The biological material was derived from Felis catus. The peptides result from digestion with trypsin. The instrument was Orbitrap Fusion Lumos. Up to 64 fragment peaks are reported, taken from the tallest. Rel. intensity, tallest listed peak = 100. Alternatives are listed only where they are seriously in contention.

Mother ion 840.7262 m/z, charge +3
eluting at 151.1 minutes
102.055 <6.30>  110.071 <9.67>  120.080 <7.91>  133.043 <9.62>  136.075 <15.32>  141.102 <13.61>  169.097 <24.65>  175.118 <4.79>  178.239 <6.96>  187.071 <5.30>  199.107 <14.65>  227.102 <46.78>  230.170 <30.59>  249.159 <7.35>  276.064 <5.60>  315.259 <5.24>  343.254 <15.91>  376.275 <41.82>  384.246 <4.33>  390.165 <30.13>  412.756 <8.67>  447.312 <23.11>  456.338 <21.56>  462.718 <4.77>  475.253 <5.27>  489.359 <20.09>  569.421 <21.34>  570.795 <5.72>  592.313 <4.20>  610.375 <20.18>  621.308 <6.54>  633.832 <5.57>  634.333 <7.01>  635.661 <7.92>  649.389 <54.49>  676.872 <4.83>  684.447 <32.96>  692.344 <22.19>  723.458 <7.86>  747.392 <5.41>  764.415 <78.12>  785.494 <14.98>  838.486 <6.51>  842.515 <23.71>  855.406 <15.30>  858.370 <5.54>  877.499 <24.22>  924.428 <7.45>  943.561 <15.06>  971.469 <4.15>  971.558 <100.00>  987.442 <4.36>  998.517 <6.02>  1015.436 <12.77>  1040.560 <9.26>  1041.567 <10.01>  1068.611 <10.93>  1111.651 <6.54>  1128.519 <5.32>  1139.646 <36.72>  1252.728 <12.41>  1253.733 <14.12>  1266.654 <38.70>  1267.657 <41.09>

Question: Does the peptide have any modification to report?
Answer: Yes. To be listed: a TMT 6/10/11-plex tag on the N-terminus, carbamidomethylation on C6, carbamidomethylation on C9, carbamidomethylation on C11 and a TMT 6/10/11-plex tag on K16.

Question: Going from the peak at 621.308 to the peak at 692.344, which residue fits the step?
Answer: Measured gap 71.036 versus residue mass 71.037: a match to alanine (A).

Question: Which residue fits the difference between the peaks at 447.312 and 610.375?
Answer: The two peaks differ by 163.063; this matches tyrosine (Y), residue mass 163.063.

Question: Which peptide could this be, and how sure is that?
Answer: [+229.1629]-DEFAYC[+57.0215]LSC[+57.0215]FC[+57.0215]DLYAK[+229.1629], very high, 99%

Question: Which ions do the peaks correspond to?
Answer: y(1) +K[+229.1629] = 376.275 | y(2) +A = 447.312 | y(3) +Y = 610.375 | y(4) +L = 723.458 | y(5) +D = 838.486 | y(6) +C[+57.0215] = 998.517 | b(3) +[+229.1629]-DEF = 621.308 | b(4) +A = 692.344 | b(5) +Y = 855.406 | b(6) +C[+57.0215] = 1015.436 | b(7) +L = 1128.519 | a(6) = 987.442 | imm E = 102.055 | imm F = 120.080 | imm C(cam) = 133.043 | imm Y = 136.075 | cleaved tag = 230.170